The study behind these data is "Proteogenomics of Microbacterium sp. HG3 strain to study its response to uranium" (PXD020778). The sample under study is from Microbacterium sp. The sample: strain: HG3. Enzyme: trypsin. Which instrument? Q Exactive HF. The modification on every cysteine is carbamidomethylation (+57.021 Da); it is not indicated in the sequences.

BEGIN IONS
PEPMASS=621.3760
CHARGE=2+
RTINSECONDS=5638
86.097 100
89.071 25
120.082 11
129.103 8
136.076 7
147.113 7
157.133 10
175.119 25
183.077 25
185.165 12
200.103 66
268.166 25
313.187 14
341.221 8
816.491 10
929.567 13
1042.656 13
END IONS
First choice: AQILNLLTDLK [90%]
Calculated mass: 1240.7391 Da; Mass error: -1.3 ppm; Cleavages seen: 4 of 10; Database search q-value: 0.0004; Residues the ladder does not order: A1-Q2, N5-L10
Annotation: 86.097 is imm L/I, 129.103 is y_1-H2O, 147.113 is y_1, 183.077 is b_2-NH3, 200.103 is b_2, 313.187 is b_3, 341.221 is internal-ILN, 816.491 is y_7, 929.567 is y_8, 1042.656 is y_9